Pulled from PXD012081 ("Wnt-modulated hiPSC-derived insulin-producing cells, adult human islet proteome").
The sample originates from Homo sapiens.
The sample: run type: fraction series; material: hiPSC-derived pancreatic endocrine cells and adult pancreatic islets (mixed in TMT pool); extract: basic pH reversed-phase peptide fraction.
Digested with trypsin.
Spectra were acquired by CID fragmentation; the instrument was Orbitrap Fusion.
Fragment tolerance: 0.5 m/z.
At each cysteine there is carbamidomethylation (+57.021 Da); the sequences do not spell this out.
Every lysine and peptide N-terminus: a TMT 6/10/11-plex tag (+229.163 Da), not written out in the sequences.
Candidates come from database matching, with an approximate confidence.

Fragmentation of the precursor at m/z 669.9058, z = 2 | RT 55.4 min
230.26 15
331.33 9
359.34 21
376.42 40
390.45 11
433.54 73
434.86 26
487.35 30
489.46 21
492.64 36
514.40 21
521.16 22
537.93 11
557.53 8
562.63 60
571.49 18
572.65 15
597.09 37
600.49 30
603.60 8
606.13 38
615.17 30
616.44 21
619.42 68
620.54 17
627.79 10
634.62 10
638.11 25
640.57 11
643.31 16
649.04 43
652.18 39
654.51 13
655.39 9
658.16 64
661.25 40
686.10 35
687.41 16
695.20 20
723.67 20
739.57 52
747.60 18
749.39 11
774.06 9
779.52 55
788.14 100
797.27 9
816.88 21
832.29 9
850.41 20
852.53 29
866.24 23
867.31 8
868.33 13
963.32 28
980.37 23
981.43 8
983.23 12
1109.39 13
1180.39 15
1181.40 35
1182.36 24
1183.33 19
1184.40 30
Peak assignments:
mz,ion
376.42,y1 +K
489.46,y2 +L
739.57,y4 +SY
852.53,y5 +L
359.34,b1 +E
487.35,b2 +Q
600.49,b3 +L
687.41,b4 +S
850.41,b5 +Y
331.33,a1
661.25,parent-H2O 2+
ID: EQLSYLK
How sure: 99%
Close rivals: none in contention
Modifications: only the fixed ones
Molecular formula: C56[13C]8H105N11[15N]2O17
Calculated monoisotopic mass: 1337.7960 Da
Precursor error: +0.7 ppm
Explained intensity: 19%
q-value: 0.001
From protein: Cysteine-rich protein 2-binding protein (KAT14, Q9H8E8)
Residues: 91-97
Protein's organism: Homo sapiens